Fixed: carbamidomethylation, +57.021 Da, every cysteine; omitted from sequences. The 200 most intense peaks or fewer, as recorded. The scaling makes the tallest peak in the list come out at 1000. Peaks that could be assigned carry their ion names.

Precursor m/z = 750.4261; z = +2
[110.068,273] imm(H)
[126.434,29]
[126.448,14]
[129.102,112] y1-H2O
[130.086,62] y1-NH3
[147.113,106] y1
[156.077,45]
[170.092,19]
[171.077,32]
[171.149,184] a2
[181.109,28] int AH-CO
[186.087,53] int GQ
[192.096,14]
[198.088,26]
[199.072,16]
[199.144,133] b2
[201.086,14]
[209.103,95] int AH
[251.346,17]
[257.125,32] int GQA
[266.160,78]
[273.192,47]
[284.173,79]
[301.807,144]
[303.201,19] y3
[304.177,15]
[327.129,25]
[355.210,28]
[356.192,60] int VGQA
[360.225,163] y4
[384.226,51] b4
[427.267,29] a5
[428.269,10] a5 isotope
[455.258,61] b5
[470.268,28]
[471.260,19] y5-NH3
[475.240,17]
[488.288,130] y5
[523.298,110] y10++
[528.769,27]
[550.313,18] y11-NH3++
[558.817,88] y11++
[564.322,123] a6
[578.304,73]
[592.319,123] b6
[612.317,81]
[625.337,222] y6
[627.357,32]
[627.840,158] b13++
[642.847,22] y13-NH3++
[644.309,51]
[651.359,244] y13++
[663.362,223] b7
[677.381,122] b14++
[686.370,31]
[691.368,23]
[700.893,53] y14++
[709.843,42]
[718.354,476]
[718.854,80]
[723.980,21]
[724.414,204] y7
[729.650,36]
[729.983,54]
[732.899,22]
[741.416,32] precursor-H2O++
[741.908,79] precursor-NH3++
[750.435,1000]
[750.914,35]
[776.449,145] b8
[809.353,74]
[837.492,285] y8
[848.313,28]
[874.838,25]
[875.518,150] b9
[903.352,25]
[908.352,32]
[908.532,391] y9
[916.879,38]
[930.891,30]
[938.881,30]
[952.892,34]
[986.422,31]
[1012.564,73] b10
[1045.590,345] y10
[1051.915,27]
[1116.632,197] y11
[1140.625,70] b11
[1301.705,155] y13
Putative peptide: VVGQAHAIVHQGGVK, probability 0.99
Mass error: +0.5 ppm; Intensity explained: 63%; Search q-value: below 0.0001; Source protein: Thiamine-binding protein domain-containing protein (SMACR_12112, A0A8S8ZRD3); Observed mass: 1498.838 Da; Order not fixed by the main ion series: G3-Q4

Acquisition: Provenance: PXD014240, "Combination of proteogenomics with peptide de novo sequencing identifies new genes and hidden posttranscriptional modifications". The material is from Sordaria macrospora. Proteins were subjected to digestion with trypsin.